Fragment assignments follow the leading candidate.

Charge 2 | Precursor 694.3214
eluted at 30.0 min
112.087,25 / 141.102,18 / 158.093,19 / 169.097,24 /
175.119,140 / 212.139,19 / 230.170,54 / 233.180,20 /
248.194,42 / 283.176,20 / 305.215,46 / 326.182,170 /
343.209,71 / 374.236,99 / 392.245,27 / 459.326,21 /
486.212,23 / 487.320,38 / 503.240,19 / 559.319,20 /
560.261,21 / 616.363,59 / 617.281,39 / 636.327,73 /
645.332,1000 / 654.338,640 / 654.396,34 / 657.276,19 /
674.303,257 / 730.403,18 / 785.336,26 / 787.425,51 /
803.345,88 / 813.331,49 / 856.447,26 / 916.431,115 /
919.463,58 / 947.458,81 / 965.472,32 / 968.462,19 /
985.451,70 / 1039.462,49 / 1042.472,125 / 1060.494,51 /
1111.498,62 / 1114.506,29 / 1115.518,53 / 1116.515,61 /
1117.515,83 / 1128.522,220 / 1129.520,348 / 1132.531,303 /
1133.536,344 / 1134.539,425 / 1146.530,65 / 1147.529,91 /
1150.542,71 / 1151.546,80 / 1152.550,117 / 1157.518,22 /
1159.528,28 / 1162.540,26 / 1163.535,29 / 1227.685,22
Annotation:
m/z 645.33: prec-H3PO4^2+
m/z 674.30: y7
m/z 326.18: y3-NH3
m/z 175.12: y1
m/z 916.43: y9
m/z 803.35: y8
m/z 947.46: b7-H3PO4
m/z 343.21: y3
m/z 616.36: b3-H3PO4
m/z 787.43: b6-H3PO4
m/z 305.22: tag ion
m/z 617.28: y6
m/z 487.32: b2-H3PO4
m/z 785.34: y8-H2O
m/z 112.09: Imm-R-NH3
m/z 486.21: y4-NH3
m/z 560.26: y5
m/z 503.24: y4
m/z 657.28: y7-NH3
m/z 158.09: y1-NH3
m/z 730.40: b5-H3PO4
ID: (tmtpro)-S(ph)LEGGGC(cam)PAR
Est. probability: 99%
Runners-up: none in contention
Chemical formula: C47[13C]7H92N15[15N]2O21PS
Calculated mass: 1386.6288 Da
Backbone bonds with an ion: 8 of 9
From protein: FH1/FH2 domain-containing protein 1 (FHOD1, Q9Y613)
Position in protein: 367-376
Organism: Homo sapiens
Observed mass: 1386.628 Da

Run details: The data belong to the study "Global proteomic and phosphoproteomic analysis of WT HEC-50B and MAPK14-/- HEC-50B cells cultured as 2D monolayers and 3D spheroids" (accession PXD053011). Organism(s): Homo sapiens. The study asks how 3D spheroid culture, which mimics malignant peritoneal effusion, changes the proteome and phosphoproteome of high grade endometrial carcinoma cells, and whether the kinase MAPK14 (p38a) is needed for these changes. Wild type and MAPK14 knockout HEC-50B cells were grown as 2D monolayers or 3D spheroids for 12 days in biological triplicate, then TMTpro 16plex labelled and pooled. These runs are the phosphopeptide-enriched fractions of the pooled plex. Recorded for this sample: strain: HEC-50B; material: cells; time: 12 days culture; extract: phosphopeptides (Fe-NTA enrichment); mixed conditions: wild type and MAPK14 knockout, 2D monolayer and 3D spheroid; fraction: 4. Digestion enzyme: trypsin. Tandem mass spectra were obtained on Orbitrap Exploris 480 by means of HCD fragmentation.